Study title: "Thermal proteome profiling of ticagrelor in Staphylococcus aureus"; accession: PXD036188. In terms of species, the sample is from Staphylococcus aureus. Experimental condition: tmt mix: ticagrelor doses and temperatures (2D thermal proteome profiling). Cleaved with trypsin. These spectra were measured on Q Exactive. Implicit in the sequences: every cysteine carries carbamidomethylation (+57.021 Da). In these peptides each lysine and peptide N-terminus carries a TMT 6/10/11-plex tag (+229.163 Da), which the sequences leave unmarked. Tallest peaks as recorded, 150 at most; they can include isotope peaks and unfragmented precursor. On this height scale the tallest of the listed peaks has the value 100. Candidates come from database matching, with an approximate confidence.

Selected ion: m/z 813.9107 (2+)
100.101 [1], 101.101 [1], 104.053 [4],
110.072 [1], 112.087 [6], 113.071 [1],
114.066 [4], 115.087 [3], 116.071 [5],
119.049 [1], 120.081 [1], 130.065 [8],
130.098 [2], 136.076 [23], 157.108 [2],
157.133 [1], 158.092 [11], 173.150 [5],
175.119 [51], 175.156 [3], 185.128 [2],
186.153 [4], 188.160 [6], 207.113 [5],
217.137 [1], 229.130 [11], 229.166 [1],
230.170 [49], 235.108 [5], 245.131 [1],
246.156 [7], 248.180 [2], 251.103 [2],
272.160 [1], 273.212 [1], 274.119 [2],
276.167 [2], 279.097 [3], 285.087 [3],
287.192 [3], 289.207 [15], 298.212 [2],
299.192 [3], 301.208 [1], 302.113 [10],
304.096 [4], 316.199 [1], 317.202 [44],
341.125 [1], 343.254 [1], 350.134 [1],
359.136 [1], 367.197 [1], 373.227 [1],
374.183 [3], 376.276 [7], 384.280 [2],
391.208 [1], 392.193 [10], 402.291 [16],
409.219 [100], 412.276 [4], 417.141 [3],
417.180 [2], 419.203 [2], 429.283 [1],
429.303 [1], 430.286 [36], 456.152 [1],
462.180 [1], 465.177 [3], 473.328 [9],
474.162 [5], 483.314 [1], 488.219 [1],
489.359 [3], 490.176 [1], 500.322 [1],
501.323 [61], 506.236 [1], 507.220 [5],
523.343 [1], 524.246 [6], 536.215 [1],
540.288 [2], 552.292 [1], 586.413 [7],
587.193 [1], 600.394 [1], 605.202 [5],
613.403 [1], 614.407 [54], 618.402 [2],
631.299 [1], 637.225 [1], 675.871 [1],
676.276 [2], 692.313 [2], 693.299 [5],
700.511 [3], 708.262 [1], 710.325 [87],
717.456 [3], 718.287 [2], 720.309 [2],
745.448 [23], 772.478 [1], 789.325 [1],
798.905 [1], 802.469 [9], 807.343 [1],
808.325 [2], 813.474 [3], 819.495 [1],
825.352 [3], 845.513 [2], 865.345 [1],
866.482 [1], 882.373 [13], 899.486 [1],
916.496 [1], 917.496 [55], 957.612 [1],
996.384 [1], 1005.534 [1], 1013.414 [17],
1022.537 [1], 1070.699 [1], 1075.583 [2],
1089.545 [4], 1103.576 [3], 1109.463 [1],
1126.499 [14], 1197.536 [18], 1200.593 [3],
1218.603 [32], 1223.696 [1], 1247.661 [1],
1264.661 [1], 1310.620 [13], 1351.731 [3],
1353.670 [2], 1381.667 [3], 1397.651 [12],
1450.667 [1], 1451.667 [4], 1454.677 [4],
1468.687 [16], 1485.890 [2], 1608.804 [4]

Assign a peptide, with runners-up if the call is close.
SLALMGDWDYAR - near certain

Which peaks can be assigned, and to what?
104.053: imm M
112.087: imm R-NH3
136.076: imm Y
157.108: y1-H2O+
157.133: internal LA-CO
158.092: y1-NH3+
175.119: y1+
185.128: internal LA
207.113: internal YA-CO
217.137: internal LM-CO
229.130: y2-NH3+
230.170: intact tag
235.108: internal YA
245.131: internal LM
246.156: y2+
251.103: internal DY-CO
274.119: internal DW-CO
279.097: internal DY
289.207: a1+
298.212: internal LAL
302.113: internal DW
304.096: internal MGD
317.202: b1+
350.134: internal DYA
359.136: internal GDW
391.208: y3-H2O+
392.193: y3-NH3+
402.291: a2+
409.219: y3+
412.276: b2-H2O+
417.141: internal DWD
417.180: internal LMGD
430.286: b2+
465.177: internal WDY
473.328: a3+
474.162: internal GDWD
483.314: b3-H2O+
490.176: internal MGDW
501.323: b3+
506.236: y4-H2O+
524.246: y4+
536.215: internal WDYA
586.413: a4+
614.407: b4+
692.313: y5-H2O+
693.299: y5-NH3+
710.325: y5+
717.456: a5+
745.448: b5+
802.469: b6+
807.343: y6-H2O+
808.325: y6-NH3+
825.352: y6+
865.345: y7-NH3+
882.373: y7+
899.486: b7-H2O+
917.496: b7+
996.384: y8-NH3+
1013.414: y8+
1075.583: a8+
1103.576: b8+
1109.463: y9-NH3+
1126.499: y9+
1197.536: y10+
1200.593: b9-H2O+
1218.603: b9+
1310.620: y11+
1353.670: a10+
1381.667: b10+